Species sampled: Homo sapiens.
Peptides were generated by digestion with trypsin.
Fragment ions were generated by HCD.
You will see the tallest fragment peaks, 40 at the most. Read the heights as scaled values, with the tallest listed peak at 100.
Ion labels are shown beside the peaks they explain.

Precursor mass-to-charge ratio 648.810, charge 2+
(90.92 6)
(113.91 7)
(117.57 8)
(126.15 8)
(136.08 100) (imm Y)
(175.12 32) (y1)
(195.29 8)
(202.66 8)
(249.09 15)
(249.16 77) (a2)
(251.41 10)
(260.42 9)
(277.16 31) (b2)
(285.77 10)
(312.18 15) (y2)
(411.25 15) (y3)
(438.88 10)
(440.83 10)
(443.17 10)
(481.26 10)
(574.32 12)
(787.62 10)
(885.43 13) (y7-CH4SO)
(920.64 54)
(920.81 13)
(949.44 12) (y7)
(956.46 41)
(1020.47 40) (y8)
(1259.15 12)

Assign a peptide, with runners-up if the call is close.
YLANM[Oxidation]NYVHR
Probability: 0.85